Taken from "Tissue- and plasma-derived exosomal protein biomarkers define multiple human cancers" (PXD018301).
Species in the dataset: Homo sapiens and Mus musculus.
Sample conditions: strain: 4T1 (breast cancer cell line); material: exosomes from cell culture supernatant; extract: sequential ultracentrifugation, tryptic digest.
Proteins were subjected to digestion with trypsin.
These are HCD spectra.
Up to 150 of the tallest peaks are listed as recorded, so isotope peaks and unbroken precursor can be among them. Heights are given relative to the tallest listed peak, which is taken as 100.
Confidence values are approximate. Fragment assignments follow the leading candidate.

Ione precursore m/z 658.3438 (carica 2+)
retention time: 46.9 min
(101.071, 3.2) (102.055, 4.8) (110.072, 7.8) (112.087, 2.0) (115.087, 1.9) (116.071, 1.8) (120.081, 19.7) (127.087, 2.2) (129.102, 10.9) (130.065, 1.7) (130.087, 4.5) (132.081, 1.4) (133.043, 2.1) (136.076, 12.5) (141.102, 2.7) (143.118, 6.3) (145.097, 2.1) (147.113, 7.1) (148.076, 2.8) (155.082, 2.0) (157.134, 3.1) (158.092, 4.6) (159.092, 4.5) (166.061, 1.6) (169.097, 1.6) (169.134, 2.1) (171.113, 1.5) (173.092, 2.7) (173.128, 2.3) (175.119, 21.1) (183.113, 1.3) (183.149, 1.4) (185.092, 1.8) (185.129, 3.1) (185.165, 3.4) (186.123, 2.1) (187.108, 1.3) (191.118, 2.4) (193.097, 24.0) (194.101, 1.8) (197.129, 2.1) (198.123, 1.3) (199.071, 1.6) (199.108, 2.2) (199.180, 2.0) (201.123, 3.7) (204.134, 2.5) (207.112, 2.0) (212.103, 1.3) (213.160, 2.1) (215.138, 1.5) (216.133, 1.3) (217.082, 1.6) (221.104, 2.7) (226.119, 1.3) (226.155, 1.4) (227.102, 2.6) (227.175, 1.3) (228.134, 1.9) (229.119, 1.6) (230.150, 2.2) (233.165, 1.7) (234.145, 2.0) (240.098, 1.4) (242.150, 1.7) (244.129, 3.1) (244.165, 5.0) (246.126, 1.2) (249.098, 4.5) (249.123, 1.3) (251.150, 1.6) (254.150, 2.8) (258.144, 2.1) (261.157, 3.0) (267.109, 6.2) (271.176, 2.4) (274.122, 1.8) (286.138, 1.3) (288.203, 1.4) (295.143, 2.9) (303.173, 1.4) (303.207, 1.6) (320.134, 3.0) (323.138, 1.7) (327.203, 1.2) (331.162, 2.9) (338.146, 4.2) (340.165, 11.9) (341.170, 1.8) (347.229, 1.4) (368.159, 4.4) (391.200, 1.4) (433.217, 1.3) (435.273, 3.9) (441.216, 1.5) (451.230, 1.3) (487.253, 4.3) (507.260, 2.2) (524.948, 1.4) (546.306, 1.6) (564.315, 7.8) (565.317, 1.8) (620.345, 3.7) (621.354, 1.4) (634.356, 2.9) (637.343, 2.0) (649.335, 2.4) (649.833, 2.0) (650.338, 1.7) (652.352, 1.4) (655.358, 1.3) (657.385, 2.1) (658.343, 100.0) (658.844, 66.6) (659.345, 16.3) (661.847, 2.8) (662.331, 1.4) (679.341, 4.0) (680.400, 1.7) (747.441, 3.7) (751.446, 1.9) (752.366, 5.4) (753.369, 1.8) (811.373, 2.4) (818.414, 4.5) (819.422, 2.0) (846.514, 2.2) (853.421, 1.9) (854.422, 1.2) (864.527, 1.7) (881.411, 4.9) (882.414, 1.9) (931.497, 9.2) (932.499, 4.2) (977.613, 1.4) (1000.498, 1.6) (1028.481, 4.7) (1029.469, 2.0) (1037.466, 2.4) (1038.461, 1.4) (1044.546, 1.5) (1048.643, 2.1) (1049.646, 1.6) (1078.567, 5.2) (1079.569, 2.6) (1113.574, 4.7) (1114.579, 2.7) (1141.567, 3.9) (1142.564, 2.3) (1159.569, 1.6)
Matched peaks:
immonium E	102.055
immonium R-NH3	112.087
immonium F	120.081
immonium Y	136.076
y1-NH3	158.092
y1	175.119
a1	193.097
a1 isotope	194.101
y2-NH3	271.176
y2	288.203
a2	340.165
a2 isotope	341.170
b2	368.159
y3	435.273
b6++	441.216
y4-H2O	546.306
y4	564.315
y4 isotope	565.317
b4	637.343
precursor-H2O++	649.335
precursor-H2O++ isotope	649.833
precursor-H2O++ 2nd isotope	650.338
precursor++	658.343
precursor++ isotope	658.844
precursor++ 2nd isotope	659.345
y5	679.341
b5	752.366
b5 isotope	753.369
y6-NH3	818.414
y6-NH3 isotope	819.422
a6	853.421
a6 isotope	854.422
b6	881.411
b6 isotope	882.414
y7-NH3	931.497
y7-NH3 isotope	932.499
b7	1028.481
y8-NH3	1078.567
y8-NH3 isotope	1079.569
a8	1113.574
a8 isotope	1114.579
b8	1141.567
b8 isotope	1142.564
Proposed peptides:
- [Carbamidomethyl]-YFIRDEFLR [65%]